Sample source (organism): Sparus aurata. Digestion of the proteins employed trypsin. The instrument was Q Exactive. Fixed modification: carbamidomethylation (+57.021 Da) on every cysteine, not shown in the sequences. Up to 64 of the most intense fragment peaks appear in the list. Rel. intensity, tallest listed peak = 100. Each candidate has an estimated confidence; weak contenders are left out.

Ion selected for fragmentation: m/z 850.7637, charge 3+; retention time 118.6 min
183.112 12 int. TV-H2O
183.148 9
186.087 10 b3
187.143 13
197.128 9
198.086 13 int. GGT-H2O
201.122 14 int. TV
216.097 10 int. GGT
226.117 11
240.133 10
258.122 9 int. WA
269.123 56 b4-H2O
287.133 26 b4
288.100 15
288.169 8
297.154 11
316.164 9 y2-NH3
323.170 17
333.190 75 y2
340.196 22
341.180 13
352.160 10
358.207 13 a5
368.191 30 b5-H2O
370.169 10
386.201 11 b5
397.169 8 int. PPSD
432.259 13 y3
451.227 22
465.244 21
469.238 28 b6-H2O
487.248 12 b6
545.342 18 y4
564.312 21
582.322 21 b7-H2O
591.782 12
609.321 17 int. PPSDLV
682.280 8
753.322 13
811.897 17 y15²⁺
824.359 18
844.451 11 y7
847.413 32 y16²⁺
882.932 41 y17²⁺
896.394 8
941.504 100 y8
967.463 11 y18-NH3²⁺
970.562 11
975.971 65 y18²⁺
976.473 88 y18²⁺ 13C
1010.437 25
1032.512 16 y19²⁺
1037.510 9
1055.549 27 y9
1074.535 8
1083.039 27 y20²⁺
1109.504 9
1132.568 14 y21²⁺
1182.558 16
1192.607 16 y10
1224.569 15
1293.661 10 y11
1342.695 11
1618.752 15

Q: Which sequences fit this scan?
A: AGGTVTIWAASGNATHNPPSDLVWK
P(correct): 99%

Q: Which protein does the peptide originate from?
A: Lamin A (LMNA, A0A671W445), residues 517 to 541.

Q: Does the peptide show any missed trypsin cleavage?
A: Missed cleavages: none.